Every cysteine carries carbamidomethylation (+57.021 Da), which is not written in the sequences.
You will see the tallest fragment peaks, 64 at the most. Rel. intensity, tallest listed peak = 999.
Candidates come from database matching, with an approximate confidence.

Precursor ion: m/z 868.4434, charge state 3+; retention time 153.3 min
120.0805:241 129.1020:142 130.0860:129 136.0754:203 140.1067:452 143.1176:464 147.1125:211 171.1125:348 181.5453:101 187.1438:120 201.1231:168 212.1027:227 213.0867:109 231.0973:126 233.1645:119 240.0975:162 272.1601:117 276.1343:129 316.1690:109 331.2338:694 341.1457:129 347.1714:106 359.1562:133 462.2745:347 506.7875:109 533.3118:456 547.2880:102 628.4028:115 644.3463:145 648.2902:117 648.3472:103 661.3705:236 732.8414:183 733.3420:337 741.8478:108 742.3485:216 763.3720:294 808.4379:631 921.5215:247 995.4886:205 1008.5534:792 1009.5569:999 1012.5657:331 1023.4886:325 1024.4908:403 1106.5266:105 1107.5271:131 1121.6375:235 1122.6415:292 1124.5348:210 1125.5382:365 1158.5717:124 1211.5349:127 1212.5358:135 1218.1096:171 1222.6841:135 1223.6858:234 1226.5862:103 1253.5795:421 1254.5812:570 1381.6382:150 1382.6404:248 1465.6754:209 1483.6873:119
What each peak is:
147.1125: y1
331.2338: y2
462.2745: y3
533.3118: y4
661.3705: y5
808.4379: y6
921.5215: y7
1008.5534: y8
1121.6375: y9
1222.6841: y10
171.1125: b2
272.1601: b3
648.3472: b6
763.3720: b7
1023.4886: b9
1124.5348: b10
1253.5795: b11
1381.6382: b12
741.8478: b13(2+)
129.1020: y1-18
130.0860: y1-17
644.3463: y5-17
1106.5266: b10-18
732.8414: b13-18(2+)
143.1176: a2
995.4886: a9
201.1231: int. VT
213.0867: int. DP
231.0973: int. TE
276.1343: int. FQ
316.1690: int. MK[Propionyl]
341.1457: int. TEQ-18
347.1714: int. FQA
359.1562: int. TEQ
120.0805: imm F
136.0754: imm Y
1009.5569: y8 M+1
1024.4908: b9 M+1
1107.5271: b10-18 M+1
1122.6415: y9 M+1
1254.5812: b11 M+1
1382.6404: b12 M+1
Assignment: AVTGYRDPYTEQTISLFQAMK[Propionyl]K 0.90
Mods: propionylation on K21
Monoisotopic mass: 2602.3101 Da
Mass error: -0.7 ppm
Explained intensity: 74%
Bonds covered: 17 of 21
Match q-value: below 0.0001
Protein: Plectin (PLEC, Q15149)
Location: 3904-3925
Neutral mass: 2602.308 Da
Residues whose order the peaks leave open: A1-V2, G4-R6, P8-Y9

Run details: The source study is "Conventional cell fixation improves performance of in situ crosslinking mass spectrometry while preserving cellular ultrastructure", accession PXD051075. Species in the dataset: Escherichia coli and Homo sapiens. Digest: trypsin. How were the spectra acquired? On Orbitrap Eclipse, using HCD.